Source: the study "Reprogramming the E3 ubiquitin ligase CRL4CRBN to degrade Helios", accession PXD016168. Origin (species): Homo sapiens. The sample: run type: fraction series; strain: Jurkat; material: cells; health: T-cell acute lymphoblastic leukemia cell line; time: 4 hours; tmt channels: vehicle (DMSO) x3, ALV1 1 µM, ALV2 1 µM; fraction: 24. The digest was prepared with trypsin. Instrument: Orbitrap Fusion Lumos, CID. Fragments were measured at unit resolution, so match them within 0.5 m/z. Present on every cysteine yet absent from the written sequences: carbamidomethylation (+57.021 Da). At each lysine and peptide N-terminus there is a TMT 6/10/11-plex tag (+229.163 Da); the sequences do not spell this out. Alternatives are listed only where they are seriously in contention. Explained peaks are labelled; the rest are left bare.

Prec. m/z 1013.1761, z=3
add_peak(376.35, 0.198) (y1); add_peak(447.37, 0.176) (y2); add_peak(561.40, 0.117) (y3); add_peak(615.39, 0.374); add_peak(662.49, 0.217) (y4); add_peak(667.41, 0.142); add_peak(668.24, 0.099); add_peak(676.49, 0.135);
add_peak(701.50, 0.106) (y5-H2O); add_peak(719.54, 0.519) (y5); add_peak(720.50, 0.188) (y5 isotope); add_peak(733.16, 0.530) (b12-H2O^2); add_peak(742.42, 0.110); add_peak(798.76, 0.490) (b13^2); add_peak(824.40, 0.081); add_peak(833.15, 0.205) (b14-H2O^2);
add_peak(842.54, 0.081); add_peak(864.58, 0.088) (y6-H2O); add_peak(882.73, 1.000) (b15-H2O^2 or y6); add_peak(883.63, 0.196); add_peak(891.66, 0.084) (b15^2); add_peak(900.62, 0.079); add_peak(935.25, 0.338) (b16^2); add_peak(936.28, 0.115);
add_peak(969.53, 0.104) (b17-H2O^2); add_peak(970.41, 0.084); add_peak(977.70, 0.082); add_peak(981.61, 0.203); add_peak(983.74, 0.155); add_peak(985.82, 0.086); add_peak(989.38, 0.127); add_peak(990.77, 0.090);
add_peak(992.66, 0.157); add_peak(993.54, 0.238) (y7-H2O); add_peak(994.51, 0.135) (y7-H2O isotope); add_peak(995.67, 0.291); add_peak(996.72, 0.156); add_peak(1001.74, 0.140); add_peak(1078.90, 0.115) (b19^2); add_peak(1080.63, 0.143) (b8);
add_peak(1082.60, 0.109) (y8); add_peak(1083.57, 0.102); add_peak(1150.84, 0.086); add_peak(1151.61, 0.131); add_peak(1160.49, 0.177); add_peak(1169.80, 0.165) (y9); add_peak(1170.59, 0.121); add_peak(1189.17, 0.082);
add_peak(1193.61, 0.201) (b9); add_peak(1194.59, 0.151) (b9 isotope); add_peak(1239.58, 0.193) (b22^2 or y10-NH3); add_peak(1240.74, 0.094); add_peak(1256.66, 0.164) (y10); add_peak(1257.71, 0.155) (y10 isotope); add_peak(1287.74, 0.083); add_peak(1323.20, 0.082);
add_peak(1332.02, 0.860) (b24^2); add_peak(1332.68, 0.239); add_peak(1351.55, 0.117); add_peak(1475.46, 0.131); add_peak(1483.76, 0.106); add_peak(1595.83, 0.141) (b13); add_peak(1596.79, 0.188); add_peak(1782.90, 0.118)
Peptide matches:
#1 AVSEM[Oxidation]STEIGTMISVSSAEYGTNAK (almost certain)
Modified residues: oxidation on M5; Formula: C122[13C]8H215N29[15N]2O47S2; Precursor mass error: +0.9 ppm; Bonds covered: 12 of 24; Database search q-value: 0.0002; Species: Homo sapiens; Neutral mass: 3036.506 Da; Order taken from the database: A1-E8, G10-I13, S14-V15, A18-E19